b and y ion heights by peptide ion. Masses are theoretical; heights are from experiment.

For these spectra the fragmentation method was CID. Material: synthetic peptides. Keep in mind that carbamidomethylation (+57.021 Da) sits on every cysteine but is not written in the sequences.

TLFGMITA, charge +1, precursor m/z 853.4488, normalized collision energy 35
(304.187,1) [y3]; (419.229,4) [b4]; (435.227,1) [y4]; (492.249,4) [y5]; (550.269,41) [b5]; (639.317,32) [y6]; (663.353,100) [b6]; (764.401,59) [b7]

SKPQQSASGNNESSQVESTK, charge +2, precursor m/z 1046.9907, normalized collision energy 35
(335.193,2) [y3]; (464.235,5) [y4]; (563.304,3) [y5]; (656.336,2) [b6]; (691.362,1) [y6]; (727.373,2) [b7]; (778.394,4) [y7]; (814.405,2) [b8]; (865.426,12) [y8]; (871.427,2) [b9];
(879.898,1) [b17 2+]; (923.414,2) [b18 2+]; (939.427,100) [y18 2+]; (985.470,3) [b10]; (994.469,6) [y9]; (1099.513,2) [b11]; (1108.512,8) [y10]; (1222.555,4) [y11]; (1228.555,6) [b12]; (1279.576,13) [y12];
(1315.587,4) [b13]; (1366.608,17) [y13]; (1402.619,2) [b14]; (1437.645,10) [y14]; (1524.677,13) [y15]; (1530.678,3) [b15]; (1629.746,5) [b16]; (1652.736,5) [y16]; (1758.789,10) [b17]; (1845.821,1) [b18];
(1877.847,3) [y18]

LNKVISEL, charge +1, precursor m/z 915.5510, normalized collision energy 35
(356.229,10) [b3]; (455.298,44) [b4]; (560.329,4) [y5]; (568.382,69) [b5]; (655.414,20) [b6]; (688.424,19) [y6]; (784.456,100) [b7]; (802.467,7) [y7]

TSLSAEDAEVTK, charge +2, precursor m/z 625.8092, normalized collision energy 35
(189.087,4) [b2]; (248.160,30) [y2]; (302.171,6) [b3]; (347.229,20) [y3]; (389.203,13) [b4]; (460.240,7) [b5]; (475.227,9) [y9 2+]; (476.271,33) [y4]; (531.769,76) [y10 2+]; (547.309,15) [y5];
(575.285,9) [y11 2+]; (589.283,17) [b6]; (662.336,30) [y6]; (704.310,13) [b7]; (775.347,9) [b8]; (791.378,76) [y7]; (862.415,59) [y8]; (904.389,13) [b9]; (949.447,100) [y9]; (1003.458,35) [b10];
(1062.531,33) [y10]; (1104.505,17) [b11]

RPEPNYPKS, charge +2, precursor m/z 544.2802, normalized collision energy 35
(234.145,1) [y2]; (254.161,6) [b2]; (331.198,14) [y3]; (379.185,8) [b6 2+]; (383.204,8) [b3]; (427.711,3) [b7 2+]; (466.230,2) [y8 2+]; (480.257,1) [b4]; (491.759,19) [b8 2+]; (494.261,4) [y4];
(594.299,13) [b5]; (705.357,7) [y6]; (757.363,100) [b6]; (834.399,2) [y7]; (854.416,3) [b7]; (931.452,3) [y8]

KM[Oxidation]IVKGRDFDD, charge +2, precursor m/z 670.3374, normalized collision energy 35
(276.138,2) [b2]; (389.222,4) [b3]; (396.140,4) [y3]; (472.771,11) [b8 2+]; (476.230,33) [y8 2+]; (488.290,5) [b4]; (532.772,4) [y9 2+]; (546.305,7) [b9 2+]; (603.819,100) [b10 2+]; (606.290,56) [y10 2+];
(616.385,7) [b5]; (724.290,24) [y6]; (852.385,16) [y7]; (944.535,5) [b8]; (951.453,13) [y8]; (1064.537,16) [y9]; (1211.573,4) [y10]

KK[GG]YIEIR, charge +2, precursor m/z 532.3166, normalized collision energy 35
(175.119,23) [y1]; (288.203,54) [y2]; (324.197,1) [b4 2+]; (347.200,1) [y5 2+]; (371.240,30) [b2]; (388.719,10) [b5 2+]; (417.246,28) [y3]; (445.261,6) [b6 2+]; (468.269,69) [y6 2+]; (647.388,14) [b4];
(693.393,100) [y5]; (776.430,26) [b5]; (889.514,22) [b6]; (935.531,71) [y6]

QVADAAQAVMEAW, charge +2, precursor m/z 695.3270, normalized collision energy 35
(205.097,7) [y1]; (276.134,14) [y2]; (299.171,2) [b3]; (405.177,9) [y3]; (414.198,3) [b4]; (485.235,8) [b5]; (536.217,85) [y4]; (556.273,15) [b6]; (635.286,22) [y5]; (684.331,10) [b7];
(706.323,10) [y6]; (755.368,21) [b8]; (834.381,17) [y7]; (854.437,100) [b9]; (905.419,13) [y8]; (976.456,4) [y9]; (985.477,24) [b10]; (1091.483,5) [y10]; (1114.520,22) [b11]; (1162.520,2) [y11];
(1185.557,53) [b12]

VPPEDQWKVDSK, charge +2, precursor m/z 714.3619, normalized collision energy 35
(234.145,6) [y2]; (349.172,2) [y3]; (423.224,1) [b4]; (448.240,3) [y4]; (538.251,5) [b5]; (576.335,3) [y5]; (616.301,26) [y10 2+]; (664.828,100) [y11 2+]; (666.309,8) [b6]; (762.414,2) [y6];
(852.389,2) [b7]; (890.473,5) [y7]; (980.484,3) [b8]; (1005.500,4) [y8]; (1079.552,3) [b9]; (1194.579,15) [b10]; (1231.595,43) [y10]; (1281.611,1) [b11]

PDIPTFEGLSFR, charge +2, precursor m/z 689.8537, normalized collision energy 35
(213.087,14) [b2]; (326.171,17) [b3]; (409.219,4) [y3]; (423.224,4) [b4]; (522.303,4) [y4]; (524.271,2) [b5]; (527.272,9) [y9 2+]; (579.325,8) [y5]; (583.814,11) [y10 2+]; (671.340,4) [b6];
(708.367,6) [y6]; (800.383,3) [b7]; (855.436,5) [y7]; (956.484,5) [y8]; (970.488,2) [b9]; (1053.536,100) [y9]; (1166.620,4) [y10]